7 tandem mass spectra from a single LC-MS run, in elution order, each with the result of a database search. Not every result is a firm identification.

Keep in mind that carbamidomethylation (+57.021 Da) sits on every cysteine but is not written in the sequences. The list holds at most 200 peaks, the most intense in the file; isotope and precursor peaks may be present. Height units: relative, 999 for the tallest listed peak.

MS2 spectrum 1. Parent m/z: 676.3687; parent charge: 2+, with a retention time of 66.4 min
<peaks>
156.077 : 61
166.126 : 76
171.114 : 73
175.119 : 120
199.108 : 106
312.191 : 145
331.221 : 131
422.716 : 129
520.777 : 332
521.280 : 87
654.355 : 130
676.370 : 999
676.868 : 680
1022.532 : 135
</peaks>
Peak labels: 175.12 y(1), 331.22 y(2), 422.72 y(7)++, 520.78 y(9)++, 199.11 b(2), 312.19 b(3), 1022.53 y(9)-H2O, 171.11 a(2), 676.37 p++, 521.28 y(9)++ isotope, 676.87 p++ isotope
Likeliest peptide: TPIPVPTEADRR
Match probability: 90%
Other possibilities: none
Calculated mass: 1350.7256 Da
Mass error: -2.0 ppm
Bonds covered: 5 of 11
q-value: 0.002
Source protein: Copper resistance protein B (pcoB, Q9I251)

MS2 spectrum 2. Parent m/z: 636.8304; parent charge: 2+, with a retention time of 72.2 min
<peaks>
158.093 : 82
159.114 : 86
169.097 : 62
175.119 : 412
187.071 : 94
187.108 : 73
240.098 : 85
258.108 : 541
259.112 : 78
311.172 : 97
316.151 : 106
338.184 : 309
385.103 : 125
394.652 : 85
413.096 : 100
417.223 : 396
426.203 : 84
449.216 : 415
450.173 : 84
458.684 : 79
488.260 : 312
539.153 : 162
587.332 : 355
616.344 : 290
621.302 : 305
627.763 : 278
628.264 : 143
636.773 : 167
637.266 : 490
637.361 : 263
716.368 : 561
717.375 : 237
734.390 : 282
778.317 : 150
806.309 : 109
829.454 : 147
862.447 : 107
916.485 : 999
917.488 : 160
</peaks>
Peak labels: 175.12 y(1), 417.22 y(4), 488.26 y(5), 587.33 y(6), 716.37 y(7), 829.45 y(8), 916.49 y(9), 187.07 b(2), 258.11 b(3), 158.09 y(1)-NH3, 240.10 b(3)-H2O, 426.20 b(5)-H2O, 159.11 int(VS-CO), 169.10 int(VS-H2O), 187.11 int(VS), 259.11 b(3) isotope, 717.38 y(7) isotope, 917.49 y(9) isotope
Likeliest peptide: EGAVSLEVAGQGR
Match probability: 99%
Other possibilities: none
Calculated mass: 1271.6470 Da
Mass error: -0.6 ppm
Bonds covered: 9 of 12
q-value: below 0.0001
Source protein: Outer-membrane lipoprotein LolB (lolB, P42812)

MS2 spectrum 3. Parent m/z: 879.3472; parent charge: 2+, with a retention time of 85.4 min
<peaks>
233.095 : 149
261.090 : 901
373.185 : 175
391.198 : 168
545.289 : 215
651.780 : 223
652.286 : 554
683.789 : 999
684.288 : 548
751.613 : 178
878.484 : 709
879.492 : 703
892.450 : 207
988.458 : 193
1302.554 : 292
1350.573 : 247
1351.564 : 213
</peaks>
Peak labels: 545.29 y(5), 683.79 y(12)++, 261.09 b(2), 988.46 y(9)-CH4SO, 233.10 a(2), 684.29 y(12)++ isotope
Likeliest peptide: MEMPGCSLCM(+15.99)GNQAR
Match probability: 45%
Other possibilities: MEM(+15.99)PGCSLCMGNQAR (prob. 15%)

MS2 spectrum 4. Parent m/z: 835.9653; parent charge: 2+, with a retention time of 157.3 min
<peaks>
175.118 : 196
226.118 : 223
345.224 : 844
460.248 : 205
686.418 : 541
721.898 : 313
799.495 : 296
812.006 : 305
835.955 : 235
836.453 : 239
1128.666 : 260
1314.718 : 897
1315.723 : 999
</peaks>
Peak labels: 175.12 y(1), 345.22 y(3), 460.25 y(4), 686.42 y(6), 799.50 y(7), 1128.67 y(10), 1314.72 y(12), 721.90 y(13)++, 1315.72 y(12) isotope
Likeliest peptide: LDKGETDLILIDLGR
Match probability: 99%
Other possibilities: none
Calculated mass: 1669.9251 Da
Mass error: -5.4 ppm
Bonds covered: 8 of 14
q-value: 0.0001
Source protein: Phosphoribosylformylglycinamidine synthase (purL, Q9HXN2)

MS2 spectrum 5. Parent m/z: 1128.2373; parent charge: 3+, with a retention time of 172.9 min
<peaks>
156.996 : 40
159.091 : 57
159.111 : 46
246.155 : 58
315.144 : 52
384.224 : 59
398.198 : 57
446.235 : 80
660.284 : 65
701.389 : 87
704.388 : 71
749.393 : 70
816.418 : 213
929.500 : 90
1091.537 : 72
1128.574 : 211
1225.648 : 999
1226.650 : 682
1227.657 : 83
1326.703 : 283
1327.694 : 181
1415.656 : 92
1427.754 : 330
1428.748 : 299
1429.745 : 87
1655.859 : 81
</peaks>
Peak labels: 246.16 y(2), 446.24 y(4), 701.39 y(7), 816.42 y(8), 929.50 y(9), 1225.65 y(12), 1326.70 y(13), 1427.75 y(14), 749.39 b(8), 159.11 a(2), 315.14 int(WQ), 159.09 W immonium, 1226.65 y(12) isotope, 1227.66 y(12) 2nd isotope, 1428.75 y(14) isotope, 1429.75 y(14) 2nd isotope
Likeliest peptide: SVPSIHAGPPSTPGEWQNLTTPAQLDAALAEAR
Match probability: 90%
Other possibilities: none
Calculated mass: 3381.6953 Da
Mass error: -1.6 ppm
Bonds covered: 9 of 32
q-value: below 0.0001
Source protein: Thiol:disulfide interchange protein DsbD 1 (dsbD1, Q9HUW5)

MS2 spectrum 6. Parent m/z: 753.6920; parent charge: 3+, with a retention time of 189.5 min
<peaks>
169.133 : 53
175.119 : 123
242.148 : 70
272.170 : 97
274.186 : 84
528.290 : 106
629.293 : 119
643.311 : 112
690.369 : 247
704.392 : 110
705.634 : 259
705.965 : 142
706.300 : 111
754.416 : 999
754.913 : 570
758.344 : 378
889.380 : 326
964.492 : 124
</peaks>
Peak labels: 175.12 y(1), 272.17 y(2), 528.29 y(4), 643.31 y(5), 758.34 y(6), 889.38 y(7), 629.29 b(6)
Likeliest peptide: IGEPMTLDALSELMDDQQPR
Match probability: 90%
Other possibilities: none
Calculated mass: 2258.0559 Da
Mass error: -0.8 ppm
Bonds covered: 7 of 19
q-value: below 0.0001
Source protein: Nucleoid-associated protein PA3849 (PA3849, Q9HXF7)

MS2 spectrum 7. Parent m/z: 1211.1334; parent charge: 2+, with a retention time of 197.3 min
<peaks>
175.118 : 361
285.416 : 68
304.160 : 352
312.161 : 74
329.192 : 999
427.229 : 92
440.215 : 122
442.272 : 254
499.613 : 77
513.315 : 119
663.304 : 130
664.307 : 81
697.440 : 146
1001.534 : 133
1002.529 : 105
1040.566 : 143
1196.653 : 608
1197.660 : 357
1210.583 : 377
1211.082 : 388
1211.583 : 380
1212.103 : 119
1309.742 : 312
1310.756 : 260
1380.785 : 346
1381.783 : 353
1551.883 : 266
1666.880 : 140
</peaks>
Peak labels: 175.12 y(1), 329.19 y(3), 442.27 y(4), 513.32 y(5), 697.44 y(7), 1040.57 y(10), 1196.65 y(12), 1309.74 y(13), 1380.79 y(14), 427.23 b(5), 312.16 y(3)-NH3, 1197.66 y(12) isotope, 1310.76 y(13) isotope, 1381.78 y(14) isotope
Likeliest peptide: AVANAAEEDGLALGVVEDLAALPGR
Match probability: 90%
Other possibilities: none
Calculated mass: 2420.2547 Da
Mass error: -1.0 ppm
Bonds covered: 10 of 24
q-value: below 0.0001
Source protein: P-type Zn(2+) transporter (PA3690, Q9HXV0)

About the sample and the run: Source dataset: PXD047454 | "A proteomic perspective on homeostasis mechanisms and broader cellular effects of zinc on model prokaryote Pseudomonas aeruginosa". Sample origin: Pseudomonas aeruginosa PAO1. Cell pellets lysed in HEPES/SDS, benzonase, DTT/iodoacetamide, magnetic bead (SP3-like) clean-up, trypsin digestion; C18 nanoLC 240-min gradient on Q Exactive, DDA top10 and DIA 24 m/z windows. Conditions of this sample: material: cells; medium: M9 minimal medium; time: 16 h (mid-log phase). Digestion enzyme: trypsin. MS used: Q Exactive.